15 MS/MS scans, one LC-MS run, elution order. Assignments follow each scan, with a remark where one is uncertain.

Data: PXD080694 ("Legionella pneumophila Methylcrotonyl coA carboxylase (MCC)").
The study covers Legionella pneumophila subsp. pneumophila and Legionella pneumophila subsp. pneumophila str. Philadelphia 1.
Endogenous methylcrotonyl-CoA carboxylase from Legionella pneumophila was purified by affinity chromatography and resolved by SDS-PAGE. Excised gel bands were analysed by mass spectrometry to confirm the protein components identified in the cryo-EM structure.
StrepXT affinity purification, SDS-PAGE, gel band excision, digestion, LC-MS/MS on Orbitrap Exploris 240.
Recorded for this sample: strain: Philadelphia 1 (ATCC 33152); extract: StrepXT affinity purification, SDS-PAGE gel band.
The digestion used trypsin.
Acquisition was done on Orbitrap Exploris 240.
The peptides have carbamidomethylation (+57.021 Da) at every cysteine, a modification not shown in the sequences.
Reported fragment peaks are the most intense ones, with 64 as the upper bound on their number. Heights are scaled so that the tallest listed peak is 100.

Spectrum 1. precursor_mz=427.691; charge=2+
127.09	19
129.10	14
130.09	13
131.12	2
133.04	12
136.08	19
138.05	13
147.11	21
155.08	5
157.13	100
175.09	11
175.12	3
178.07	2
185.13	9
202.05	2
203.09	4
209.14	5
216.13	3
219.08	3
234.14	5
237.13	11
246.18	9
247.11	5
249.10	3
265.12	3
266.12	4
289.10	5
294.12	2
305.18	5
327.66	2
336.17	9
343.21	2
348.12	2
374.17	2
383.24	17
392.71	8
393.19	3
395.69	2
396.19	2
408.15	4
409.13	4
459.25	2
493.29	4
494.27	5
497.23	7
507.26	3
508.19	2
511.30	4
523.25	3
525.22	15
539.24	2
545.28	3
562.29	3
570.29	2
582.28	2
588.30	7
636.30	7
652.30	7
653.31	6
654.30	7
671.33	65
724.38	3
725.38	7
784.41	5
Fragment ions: 147.11 [y1] | 234.14 [y2] | 305.18 [y3] | 507.26 [y5] | 636.30 [y6] | 219.08 [b2] | 348.12 [b3] | 129.10 [y1-H2O] | 130.09 [y1-NH3] | 216.13 [y2-H2O] | 155.08 [b2-CH4SO] | 395.69 [p-CH4SO 2+]
Call: AM[Oxidation]EAMASK
Confidence: 80%
Other possibilities: AMEAM[Oxidation]ASK (prob. 10%)
Too few site-determining ions to place the modification firmly.
From protein: Biotin carboxylase (lpg1829, Q5ZUG9)

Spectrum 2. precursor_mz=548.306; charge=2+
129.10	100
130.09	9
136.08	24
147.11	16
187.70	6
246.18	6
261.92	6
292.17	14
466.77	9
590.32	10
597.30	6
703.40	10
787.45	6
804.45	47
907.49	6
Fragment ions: 147.11 [y1] | 246.18 [y2] | 590.32 [y5] | 703.40 [y6] | 804.45 [y7] | 466.77 [y8 2+] | 292.17 [b2] | 129.10 [y1-H2O] | 130.09 [y1-NH3] | 136.08 [imm. Y]
Call: YKTITNEVK
Confidence: 98%
PTMs: none | Bonds covered: 6 of 8 | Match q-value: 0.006 | From protein: Oxaloacetate decarboxylase alpha subunit (lpg0466, Q5ZYA6) | Residues the ladder does not order: T5-E7

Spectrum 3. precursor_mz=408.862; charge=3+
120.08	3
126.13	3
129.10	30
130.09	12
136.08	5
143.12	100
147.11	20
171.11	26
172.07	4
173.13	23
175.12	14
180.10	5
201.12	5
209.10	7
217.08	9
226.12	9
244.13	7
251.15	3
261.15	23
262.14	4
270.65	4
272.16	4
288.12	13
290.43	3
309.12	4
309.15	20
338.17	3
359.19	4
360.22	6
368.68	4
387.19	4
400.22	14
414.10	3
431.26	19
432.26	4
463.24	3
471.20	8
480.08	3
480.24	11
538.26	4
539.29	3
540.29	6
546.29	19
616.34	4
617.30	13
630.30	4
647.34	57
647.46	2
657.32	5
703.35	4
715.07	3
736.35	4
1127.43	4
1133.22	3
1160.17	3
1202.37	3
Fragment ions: none made
Call: no confident match

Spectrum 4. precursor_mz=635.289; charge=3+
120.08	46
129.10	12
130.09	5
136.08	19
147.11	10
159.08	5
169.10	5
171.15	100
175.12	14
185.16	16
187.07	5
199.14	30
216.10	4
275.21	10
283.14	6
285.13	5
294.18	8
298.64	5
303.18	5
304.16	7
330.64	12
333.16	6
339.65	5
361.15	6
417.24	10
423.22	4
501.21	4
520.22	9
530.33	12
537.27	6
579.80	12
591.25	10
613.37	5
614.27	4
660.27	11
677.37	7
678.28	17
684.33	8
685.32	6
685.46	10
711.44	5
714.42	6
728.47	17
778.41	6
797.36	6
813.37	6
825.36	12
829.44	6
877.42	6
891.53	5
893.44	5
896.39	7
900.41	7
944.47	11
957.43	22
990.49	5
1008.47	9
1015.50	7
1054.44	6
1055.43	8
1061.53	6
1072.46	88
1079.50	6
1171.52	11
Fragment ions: 175.12 [y1] | 304.16 [y2] | 417.24 [y3] | 530.33 [y4] | 677.37 [y5] | 778.41 [y6] | 893.44 [y7] | 1008.47 [y8] | 1079.50 [y9] | 520.22 [b4] | 591.25 [b5] | 678.28 [b6] | 339.65 [b6 2+] | 825.36 [b7] | 896.39 [b8] | 613.37 [y5-CH4SO] | 714.42 [y6-CH4SO] | 829.44 [y7-CH4SO] | 944.47 [y8-CH4SO] | 1015.50 [y9-CH4SO] | 660.27 [b6-H2O] | 330.64 [b6-H2O 2+] | 797.36 [a7] | 120.08 [imm. F]
Call: RESM[Oxidation]ASFADDTM[Oxidation]IIER
Confidence: 99%
PTMs: oxidation on M4 and oxidation on M12 | Bonds covered: 12 of 15 | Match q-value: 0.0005 | From protein: Biotin carboxylase (lpg1829, Q5ZUG9) | Residues the ladder does not order: R1-M4

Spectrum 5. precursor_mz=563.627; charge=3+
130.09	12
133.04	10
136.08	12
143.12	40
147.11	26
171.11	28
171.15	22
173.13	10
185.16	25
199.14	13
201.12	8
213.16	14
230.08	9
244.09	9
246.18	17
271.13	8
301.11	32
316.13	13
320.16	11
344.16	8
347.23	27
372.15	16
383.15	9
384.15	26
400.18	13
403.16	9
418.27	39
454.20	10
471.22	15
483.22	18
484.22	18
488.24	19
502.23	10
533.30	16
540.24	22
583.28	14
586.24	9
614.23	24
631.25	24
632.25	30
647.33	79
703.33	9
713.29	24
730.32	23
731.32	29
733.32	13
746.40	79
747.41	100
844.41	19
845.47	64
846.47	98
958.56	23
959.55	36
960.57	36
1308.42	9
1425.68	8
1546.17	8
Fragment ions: none made
Call: unassigned
Seems to contain ions of: VAGNECVIVVNDATVK, charge 3, m/z 563.29; its peaks: 147.11 [y1] | 171.11 [b2] | 246.18 [y2] | 347.23 [y3] | 418.27 [y4] | 471.22 [b5] | 533.30 [y5] | 631.25 [b6] | 647.33 [y6] | 730.32 [b7] | 746.40 [y7] | 845.47 [y8] | 958.56 [y9]

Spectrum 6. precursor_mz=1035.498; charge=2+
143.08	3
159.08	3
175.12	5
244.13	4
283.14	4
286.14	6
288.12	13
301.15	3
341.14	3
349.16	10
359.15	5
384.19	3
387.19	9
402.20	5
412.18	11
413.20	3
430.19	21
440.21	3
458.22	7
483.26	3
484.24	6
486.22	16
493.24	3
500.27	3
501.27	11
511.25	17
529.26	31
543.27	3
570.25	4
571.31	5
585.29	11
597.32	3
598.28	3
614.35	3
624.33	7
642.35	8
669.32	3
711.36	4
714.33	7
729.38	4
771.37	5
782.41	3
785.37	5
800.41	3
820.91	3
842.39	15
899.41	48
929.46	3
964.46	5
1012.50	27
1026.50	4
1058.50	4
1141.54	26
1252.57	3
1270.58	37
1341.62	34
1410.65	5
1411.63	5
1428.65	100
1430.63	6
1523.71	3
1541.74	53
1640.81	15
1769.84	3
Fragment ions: 175.12 [y1] | 1640.81 [y15] | 820.91 [y15 2+] | 1769.84 [y16] | 964.46 [y18 2+] | 143.08 [b2] | 244.13 [b3] | 301.15 [b4] | 430.19 [b5] | 543.27 [b6] | 283.14 [b4-H2O] | 412.18 [b5-H2O] | 402.20 [a5] | 1026.50 [p-H2O 2+]
Call: AATGEIISAEELGGAEVHCR
Confidence: 90%
PTMs: only the fixed ones | Bonds covered: 6 of 19 | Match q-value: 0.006 | From protein: Methylcrotonoyl-CoA carboxylase (JBK99_00535, A0A4T1E925) | Residues the ladder does not order: I7-C19

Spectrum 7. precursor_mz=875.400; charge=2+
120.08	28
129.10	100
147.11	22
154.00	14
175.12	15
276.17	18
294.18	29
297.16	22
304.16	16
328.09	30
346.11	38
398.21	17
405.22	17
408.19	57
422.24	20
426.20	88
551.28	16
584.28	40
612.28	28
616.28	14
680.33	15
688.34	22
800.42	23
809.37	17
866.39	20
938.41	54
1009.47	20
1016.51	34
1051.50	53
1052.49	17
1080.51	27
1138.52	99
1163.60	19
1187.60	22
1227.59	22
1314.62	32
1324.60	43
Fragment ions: 147.11 [y1] | 294.18 [y2] | 422.24 [y3] | 551.28 [y4] | 680.33 [y5] | 809.37 [y6] | 938.41 [y7] | 1051.50 [y8] | 1138.52 [y9] | 1324.60 [y10] | 297.16 [b3] | 426.20 [b4] | 612.28 [b5] | 129.10 [y1-H2O] | 276.17 [y2-H2O] | 408.19 [b4-H2O] | 584.28 [a5] | 866.39 [p-H2O 2+] | 120.08 [imm. F]
Call: [Gln->pyro-Glu]-QGKEWSLEEEEQFK
Confidence: 99%
PTMs: cyclisation to pyroglutamate on the N-terminus | Bonds covered: 11 of 13 | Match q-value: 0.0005 | From protein: Propionyl CoA carboxylase beta subunit (lpg1827, Q5ZUH1) | Residues the ladder does not order: Q1-K3

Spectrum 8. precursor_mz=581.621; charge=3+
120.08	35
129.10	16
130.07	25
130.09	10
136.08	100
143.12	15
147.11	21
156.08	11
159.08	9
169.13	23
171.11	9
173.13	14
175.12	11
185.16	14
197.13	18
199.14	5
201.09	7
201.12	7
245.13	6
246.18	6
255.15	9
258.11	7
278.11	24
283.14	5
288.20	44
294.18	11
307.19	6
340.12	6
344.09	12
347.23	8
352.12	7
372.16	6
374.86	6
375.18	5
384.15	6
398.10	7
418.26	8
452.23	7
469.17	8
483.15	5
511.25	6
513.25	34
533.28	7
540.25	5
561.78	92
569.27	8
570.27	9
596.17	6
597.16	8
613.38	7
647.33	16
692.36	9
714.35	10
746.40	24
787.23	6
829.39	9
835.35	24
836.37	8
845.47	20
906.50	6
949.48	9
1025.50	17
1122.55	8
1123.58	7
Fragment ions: 175.12 [y1] | 288.20 [y2] | 714.35 [y6] | 829.39 [y7] | 1025.50 [y9] | 513.25 [y9 2+] | 1122.55 [y10] | 561.78 [y10 2+] | 278.11 [b3] | 169.13 [int PV-CO] | 197.13 [int PV] | 245.13 [int FP] | 294.18 [int PVP] | 120.08 [imm. F] | 136.08 [imm. Y]
Call: GGYFPVPPVDSSHDIR
Confidence: 90%
PTMs: none | Bonds covered: 7 of 15 | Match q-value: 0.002 | From protein: Glutamine synthetase (glnA, Q5ZVS6) | Residues the ladder does not order: G1-Y3, F4-V6, P8-V9, S11-D14

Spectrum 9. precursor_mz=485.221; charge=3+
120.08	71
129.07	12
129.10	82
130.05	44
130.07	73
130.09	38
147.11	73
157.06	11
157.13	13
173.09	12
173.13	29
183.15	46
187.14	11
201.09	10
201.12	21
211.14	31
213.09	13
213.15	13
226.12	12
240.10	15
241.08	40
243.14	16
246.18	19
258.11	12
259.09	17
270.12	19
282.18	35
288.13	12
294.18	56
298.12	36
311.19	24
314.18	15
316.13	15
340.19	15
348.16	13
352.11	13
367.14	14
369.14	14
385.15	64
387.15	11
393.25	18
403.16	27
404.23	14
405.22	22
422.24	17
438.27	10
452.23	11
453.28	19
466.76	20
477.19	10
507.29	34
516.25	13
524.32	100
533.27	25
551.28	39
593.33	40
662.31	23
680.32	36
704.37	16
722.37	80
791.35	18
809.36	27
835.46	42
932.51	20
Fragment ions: 147.11 [y1] | 294.18 [y2] | 422.24 [y3] | 551.28 [y4] | 680.32 [y5] | 809.36 [y6] | 316.13 [b2] | 403.16 [b3] | 516.25 [b4] | 129.10 [y1-H2O] | 130.09 [y1-NH3] | 404.23 [y3-H2O] | 405.22 [y3-NH3] | 533.27 [y4-H2O] | 662.31 [y5-H2O] | 791.35 [y6-H2O] | 298.12 [b2-H2O] | 385.15 [b3-H2O] | 288.13 [a2] | 369.14 [int EEQ-H2O] | 387.15 [int EEQ] | 120.08 [imm. F]
Call: EWSLEEEEQFK
Confidence: 99%
PTMs: none | Bonds covered: 9 of 10 | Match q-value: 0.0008 | From protein: Propionyl CoA carboxylase beta subunit (lpg1827, Q5ZUH1) | Residues the ladder does not order: E1-W2

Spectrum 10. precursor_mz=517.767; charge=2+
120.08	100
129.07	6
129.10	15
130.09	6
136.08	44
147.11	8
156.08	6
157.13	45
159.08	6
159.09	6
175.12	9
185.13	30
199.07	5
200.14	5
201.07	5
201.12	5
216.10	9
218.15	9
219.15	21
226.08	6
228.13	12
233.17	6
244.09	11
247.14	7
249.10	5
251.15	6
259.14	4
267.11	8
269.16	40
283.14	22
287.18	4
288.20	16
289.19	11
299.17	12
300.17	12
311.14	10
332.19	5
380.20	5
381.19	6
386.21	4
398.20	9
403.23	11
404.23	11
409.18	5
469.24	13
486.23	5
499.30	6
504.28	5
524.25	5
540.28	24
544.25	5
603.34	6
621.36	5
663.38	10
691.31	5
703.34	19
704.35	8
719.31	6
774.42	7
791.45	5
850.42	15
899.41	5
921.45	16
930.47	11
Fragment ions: 269.16 [y2] | 398.20 [y3] | 469.24 [y4] | 540.28 [y5] | 703.34 [y6] | 850.42 [y7] | 921.45 [y8] | 185.13 [b2] | 332.19 [b3] | 251.15 [y2-H2O] | 380.20 [y3-H2O] | 157.13 [a2] | 249.10 [int EH-H2O] | 267.11 [int EH] | 283.14 [int FY-CO] | 311.14 [int FY] | 409.18 [int AAEH] | 120.08 [imm. F] | 136.08 [imm. Y]
Call: LAFYAAEHL
Confidence: 98%
PTMs: none | Bonds covered: 7 of 8 | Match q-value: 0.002 | From protein: PhoH protein (Phosphate starvation inducible protein) (lpg2842, Q5ZRN8) | Residues the ladder does not order: H8-L9

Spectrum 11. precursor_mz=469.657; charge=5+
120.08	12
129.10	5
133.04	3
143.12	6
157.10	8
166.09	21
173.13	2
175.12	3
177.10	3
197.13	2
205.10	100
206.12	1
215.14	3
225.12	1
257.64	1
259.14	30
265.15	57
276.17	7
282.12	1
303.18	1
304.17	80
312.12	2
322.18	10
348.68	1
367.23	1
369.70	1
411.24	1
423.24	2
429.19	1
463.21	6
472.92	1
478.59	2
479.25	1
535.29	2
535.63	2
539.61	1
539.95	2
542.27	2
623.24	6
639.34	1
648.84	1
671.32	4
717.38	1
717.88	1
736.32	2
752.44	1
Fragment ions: 175.12 [y1] | 411.24 [y3] | 206.12 [y3 2+] | 752.44 [y6] | 648.84 [y11 2+] | 717.38 [y12 2+] | 478.59 [y12 3+] | 535.29 [y14 3+] | 225.12 [b2-H2O] | 215.14 [a2] | 717.88 [y12 2+ 13C]
Call: ELGIQTVAVHSDVDKDLLHVR
Confidence: 80%
Another precursor seems to contribute: GSHFIELCCQR, charge 3, m/z 469.55; its peaks: 282.12 [b3] | 303.18 [y2] | 429.19 [b4] | 463.21 [y3] | 542.27 [b5] | 623.24 [y4] | 671.32 [b6] | 736.32 [y5]

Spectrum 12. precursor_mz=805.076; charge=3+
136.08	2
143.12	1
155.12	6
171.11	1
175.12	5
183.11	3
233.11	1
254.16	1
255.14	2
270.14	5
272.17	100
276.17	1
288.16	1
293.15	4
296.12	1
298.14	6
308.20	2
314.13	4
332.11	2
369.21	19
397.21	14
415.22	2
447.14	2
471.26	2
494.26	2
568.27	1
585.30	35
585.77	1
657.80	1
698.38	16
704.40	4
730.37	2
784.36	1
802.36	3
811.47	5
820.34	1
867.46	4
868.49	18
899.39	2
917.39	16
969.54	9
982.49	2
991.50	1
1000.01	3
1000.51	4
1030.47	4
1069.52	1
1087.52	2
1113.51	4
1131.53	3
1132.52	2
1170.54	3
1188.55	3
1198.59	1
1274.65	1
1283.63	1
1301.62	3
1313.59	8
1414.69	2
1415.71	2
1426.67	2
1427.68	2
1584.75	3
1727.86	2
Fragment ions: 175.12 [y1] | 272.17 [y2] | 585.30 [y5] | 293.15 [y5 2+] | 698.38 [y6] | 811.47 [y7] | 868.49 [y8] | 969.54 [y9] | 1000.01 [y18 2+] | 415.22 [b4] | 1000.51 [b9] | 1087.52 [b10] | 254.16 [y2-H2O] | 255.14 [y2-NH3] | 568.27 [y5-NH3] | 991.50 [y18-NH3 2+] | 298.14 [b3-H2O] | 397.21 [b4-H2O] | 494.26 [b5-H2O] | 704.40 [b7-H2O] | 867.46 [b8-H2O] | 982.49 [b9-H2O] | 1069.52 [b10-H2O] | 1313.59 [b12-H2O] | 1426.67 [b13-H2O] | 1584.75 [b15-H2O] | 288.16 [a3] | 143.12 [int GI-CO] | 171.11 [int GI] | 296.12 [int PTD-H2O] | 308.20 [int PPL] | 314.13 [int PTD] | 332.11 [int DSE] | 447.14 [int DSED] | 471.26 [int PPLY] | 136.08 [imm. Y] | 1427.68 [b13-H2O 13C]
Call: VDTVPPLYDSEDLTGIIPTDPR
Confidence: 90%
PTMs: none | Bonds covered: 10 of 21 | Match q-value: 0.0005 | From protein: Propionyl CoA carboxylase beta subunit (lpg1827, Q5ZUH1) | Residues the ladder does not order: V1-V4, P5-D9, E11-L13, P18-D20

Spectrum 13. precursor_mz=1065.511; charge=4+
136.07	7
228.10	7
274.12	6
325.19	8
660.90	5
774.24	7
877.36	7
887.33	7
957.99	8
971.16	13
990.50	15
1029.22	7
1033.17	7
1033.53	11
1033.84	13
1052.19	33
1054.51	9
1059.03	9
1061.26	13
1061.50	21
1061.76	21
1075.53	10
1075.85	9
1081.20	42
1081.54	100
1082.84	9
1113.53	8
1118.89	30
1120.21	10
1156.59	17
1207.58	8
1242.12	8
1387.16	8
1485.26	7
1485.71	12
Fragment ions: none made
Call: no reliable match

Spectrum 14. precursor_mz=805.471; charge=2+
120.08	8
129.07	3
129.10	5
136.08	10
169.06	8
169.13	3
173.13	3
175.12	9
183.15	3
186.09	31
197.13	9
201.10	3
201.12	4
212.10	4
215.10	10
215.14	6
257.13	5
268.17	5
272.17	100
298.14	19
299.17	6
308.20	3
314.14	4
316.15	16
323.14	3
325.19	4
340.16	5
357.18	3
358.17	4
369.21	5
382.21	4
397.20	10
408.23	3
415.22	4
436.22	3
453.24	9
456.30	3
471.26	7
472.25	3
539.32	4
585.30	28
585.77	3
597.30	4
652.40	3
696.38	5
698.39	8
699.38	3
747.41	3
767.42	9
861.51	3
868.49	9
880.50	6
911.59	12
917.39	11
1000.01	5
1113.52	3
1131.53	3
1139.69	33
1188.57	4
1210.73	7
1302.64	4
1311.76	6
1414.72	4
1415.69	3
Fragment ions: 911.59 [y9] | 456.30 [y9 2+] | 1139.69 [y11] | 1210.73 [y12] | 1311.76 [y13] | 186.09 [b2] | 299.17 [b3] | 471.26 [b5] | 129.10 [y1-H2O] | 169.06 [b2-NH3] | 382.21 [b4-H2O] | 453.24 [b5-H2O] | 369.21 [int PATV] | 539.32 [int PATVVA]
Call: GQLTAPMPATVVAILK
Confidence: 90%
PTMs: none | Bonds covered: 5 of 15 | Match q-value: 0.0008 | From protein: Biotin carboxylase (lpg1829, Q5ZUG9) | Residues the ladder does not order: G1-Q2, P6-M7, P8-K16

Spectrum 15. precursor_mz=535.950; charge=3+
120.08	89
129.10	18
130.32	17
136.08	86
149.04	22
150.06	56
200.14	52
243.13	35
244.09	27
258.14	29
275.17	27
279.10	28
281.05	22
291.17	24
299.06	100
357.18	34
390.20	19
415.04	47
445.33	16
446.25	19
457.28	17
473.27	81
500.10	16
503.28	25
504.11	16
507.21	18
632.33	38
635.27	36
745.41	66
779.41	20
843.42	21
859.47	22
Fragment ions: 275.17 [y2] | 390.20 [y3] | 503.28 [y4] | 632.33 [y5] | 745.41 [y6] | 279.10 [b2] | 507.21 [b4] | 635.27 [b5] | 129.10 [y1-H2O] | 258.14 [y2-NH3] | 843.42 [b7-H2O] | 357.18 [int IDQ] | 136.08 [imm. Y]
Call: YDIDQLIIEIDQK
Confidence: 50%
Other possibilities: YDLDQLIIEIDQK (prob. 50%)
Leucine and isoleucine cannot be told apart here.